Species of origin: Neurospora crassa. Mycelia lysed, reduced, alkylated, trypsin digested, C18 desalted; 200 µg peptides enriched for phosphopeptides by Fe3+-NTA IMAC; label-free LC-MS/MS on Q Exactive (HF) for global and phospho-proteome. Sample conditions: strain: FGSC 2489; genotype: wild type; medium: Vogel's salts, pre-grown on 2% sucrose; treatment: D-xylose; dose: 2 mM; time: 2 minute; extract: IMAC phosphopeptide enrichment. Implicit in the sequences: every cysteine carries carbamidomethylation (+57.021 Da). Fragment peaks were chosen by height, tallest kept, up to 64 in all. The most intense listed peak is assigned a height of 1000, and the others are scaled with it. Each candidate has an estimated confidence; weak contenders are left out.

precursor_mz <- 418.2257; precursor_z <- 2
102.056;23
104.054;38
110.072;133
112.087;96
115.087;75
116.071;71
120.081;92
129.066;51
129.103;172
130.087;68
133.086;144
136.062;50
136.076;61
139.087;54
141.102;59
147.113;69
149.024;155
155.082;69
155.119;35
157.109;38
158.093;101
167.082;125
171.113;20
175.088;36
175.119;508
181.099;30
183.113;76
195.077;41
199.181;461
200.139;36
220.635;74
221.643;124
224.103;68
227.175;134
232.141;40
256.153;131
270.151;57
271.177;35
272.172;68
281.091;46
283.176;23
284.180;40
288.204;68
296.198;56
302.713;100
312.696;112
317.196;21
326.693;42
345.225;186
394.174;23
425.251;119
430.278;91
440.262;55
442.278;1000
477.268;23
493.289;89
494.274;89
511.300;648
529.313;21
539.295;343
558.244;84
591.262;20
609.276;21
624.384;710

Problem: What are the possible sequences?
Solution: {"LLS(+79.97)PGLR": "firm"}

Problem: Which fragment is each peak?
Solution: 442.278 -> y4; 624.384 -> y6-H3PO4; 511.300 -> y5-H3PO4; 175.119 -> y1; 199.181 -> a2; 345.225 -> y3; 227.175 -> b2; 256.153 -> y5-H3PO4++; 221.643 -> y4++; 425.251 -> y4-NH3; 312.696 -> y6-H3PO4++; 158.093 -> y1-NH3; 112.087 -> imm R-NH3; 155.082 -> PG internal; 288.204 -> y2; 296.198 -> b3-H3PO4; 281.091 -> LS(+79.97) internal; 157.109 -> y1-H2O; 271.177 -> y2-NH3; 394.174 -> b3; 609.276 -> y5; 171.113 -> GL internal; 591.262 -> y5-H2O